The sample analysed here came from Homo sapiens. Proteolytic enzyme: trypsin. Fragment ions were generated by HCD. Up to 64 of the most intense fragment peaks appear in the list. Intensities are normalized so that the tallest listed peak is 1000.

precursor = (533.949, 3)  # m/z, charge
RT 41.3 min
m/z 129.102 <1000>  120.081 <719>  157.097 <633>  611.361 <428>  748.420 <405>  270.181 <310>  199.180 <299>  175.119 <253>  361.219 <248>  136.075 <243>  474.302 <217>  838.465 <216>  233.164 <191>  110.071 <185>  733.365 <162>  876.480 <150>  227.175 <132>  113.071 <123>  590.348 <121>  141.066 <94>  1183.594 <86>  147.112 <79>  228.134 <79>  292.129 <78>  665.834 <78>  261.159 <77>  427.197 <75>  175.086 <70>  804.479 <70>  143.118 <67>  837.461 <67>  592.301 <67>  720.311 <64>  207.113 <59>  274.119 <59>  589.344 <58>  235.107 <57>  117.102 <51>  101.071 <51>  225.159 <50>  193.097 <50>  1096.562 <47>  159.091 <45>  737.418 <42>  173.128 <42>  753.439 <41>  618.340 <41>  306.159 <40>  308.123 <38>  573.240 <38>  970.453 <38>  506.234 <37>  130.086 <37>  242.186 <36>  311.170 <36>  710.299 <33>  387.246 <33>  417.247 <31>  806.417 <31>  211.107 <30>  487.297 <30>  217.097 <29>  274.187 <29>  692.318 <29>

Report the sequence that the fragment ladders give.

The precursor's neutral mass is 1598.825 Da, given m/z 533.949 and charge 3+.

Reading from the C-terminal end, the y series starts at water plus a proton (19.018):
y1 175.119: +156.101 = R
y2 274.187: +99.068 = V
y3 361.219: +87.032 = S
y4 474.302: +113.083 = L/I
y5 611.361: +137.059 = H
y6 748.420: +137.059 = H
y7 876.480: +128.060 = Q
y9 1096.562: +220.082 = tentatively G + Y, order unknown
y10 1183.594: +87.032 = S
Gap between the last y ion and the whole peptide (MH+): 416.24 = unidentified residues

Take a proton (1.007) as the start and read the b series from the N-terminus:
b ion 157.097: +156.090 = tentatively R, or G + V, order unknown
b ion 270.181: +113.084 = L/I
b ion 417.247: +147.066 = F

Reading, N- to C-terminus: (156.090 Da)LFS(220.082 Da)QHHLSVR (unresolved stretches are given as masses). Leu and Ile weigh the same, so both are written L.

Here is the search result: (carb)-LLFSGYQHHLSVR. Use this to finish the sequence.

- (carb)-L: calculated 156.090, observed 156.090
- GY: calculated 220.085, observed 220.082
Whole peptide: calculated 1598.832 Da, measured 1598.825.

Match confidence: near certain, 99%
Peaks accounted for:
- immonium Q, 101.071
- immonium H, 110.071
- immonium F, 120.081
- a1+, 129.102
- immonium Y, 136.075
- b1+, 157.097
- y1+, 175.119
- internal FS-CO, 207.113
- internal FS-H2O, 217.097
- internal LF-CO, 233.164
- internal FS, 235.107
- a2+, 242.186
- internal LF, 261.159
- b2+, 270.181
- y2+, 274.187
- internal YQ, 292.129
- internal SGY, 308.123
- y3+, 361.219
- b3+, 417.247
- y4+, 474.302
- y10++, 592.301
- y5+, 611.361
- y11++, 665.834
- y6+, 748.420
- y7+, 876.480
- y9+, 1096.562
- y10+, 1183.594